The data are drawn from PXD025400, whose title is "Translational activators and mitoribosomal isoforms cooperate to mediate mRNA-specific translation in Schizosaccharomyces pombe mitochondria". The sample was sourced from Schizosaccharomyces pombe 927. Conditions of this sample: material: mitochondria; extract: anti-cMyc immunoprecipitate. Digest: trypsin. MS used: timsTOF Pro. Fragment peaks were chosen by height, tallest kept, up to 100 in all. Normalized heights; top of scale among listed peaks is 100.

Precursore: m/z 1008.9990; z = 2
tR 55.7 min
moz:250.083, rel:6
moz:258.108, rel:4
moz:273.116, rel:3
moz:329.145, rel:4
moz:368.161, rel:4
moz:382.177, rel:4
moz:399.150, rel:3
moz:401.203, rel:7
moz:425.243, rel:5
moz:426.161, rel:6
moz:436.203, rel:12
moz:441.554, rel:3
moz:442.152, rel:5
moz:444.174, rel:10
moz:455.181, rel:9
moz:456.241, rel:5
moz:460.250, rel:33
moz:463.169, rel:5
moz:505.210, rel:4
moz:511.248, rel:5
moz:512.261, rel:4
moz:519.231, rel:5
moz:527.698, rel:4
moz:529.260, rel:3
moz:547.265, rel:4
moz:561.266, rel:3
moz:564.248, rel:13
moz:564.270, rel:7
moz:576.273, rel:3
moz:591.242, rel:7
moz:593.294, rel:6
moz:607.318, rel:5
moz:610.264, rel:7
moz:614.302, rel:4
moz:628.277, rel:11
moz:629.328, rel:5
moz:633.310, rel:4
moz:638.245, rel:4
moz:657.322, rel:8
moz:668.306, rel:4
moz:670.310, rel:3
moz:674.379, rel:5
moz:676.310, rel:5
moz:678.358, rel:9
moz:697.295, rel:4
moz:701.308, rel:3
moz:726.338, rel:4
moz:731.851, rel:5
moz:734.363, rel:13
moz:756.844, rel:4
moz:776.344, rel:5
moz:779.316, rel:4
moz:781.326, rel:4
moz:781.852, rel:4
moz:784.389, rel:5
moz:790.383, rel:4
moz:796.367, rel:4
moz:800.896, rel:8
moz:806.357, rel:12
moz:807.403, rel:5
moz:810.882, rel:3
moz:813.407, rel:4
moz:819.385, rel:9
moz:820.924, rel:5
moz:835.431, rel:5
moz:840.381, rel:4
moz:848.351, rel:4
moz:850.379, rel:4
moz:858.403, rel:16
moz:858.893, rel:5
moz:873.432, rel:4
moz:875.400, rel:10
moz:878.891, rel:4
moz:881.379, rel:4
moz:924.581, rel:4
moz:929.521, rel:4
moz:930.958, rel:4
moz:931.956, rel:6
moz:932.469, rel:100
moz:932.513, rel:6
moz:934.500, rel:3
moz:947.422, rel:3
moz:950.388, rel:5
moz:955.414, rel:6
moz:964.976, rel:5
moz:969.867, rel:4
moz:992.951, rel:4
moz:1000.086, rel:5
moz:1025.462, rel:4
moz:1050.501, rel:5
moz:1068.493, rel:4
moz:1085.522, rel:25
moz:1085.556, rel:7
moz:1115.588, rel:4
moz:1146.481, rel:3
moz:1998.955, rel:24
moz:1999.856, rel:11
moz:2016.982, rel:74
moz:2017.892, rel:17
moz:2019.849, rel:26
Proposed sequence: ASLEQQSNNIPTGIQDSSK (0.99)
Modified residues: none
Calculated mass: 2015.9760 Da
Error: +3.7 ppm
Explained intensity: 38%
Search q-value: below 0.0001
Protein's organism: Schizosaccharomyces pombe
Fragment ions:
401.203  b4+
436.203  y4+
511.248  b5-H2O+
529.260  b5+
564.270  y5+
629.328  a6+
657.322  b6+
726.338  b7-H2O+
734.363  y7+
835.431  y8+
840.381  b8-H2O+
858.403  b8+
873.432  y16++
932.469  y9+
955.414  b9-NH3+
964.976  y18-NH3++
1068.493  b10-NH3+
1085.522  b10+
2016.982  precursor+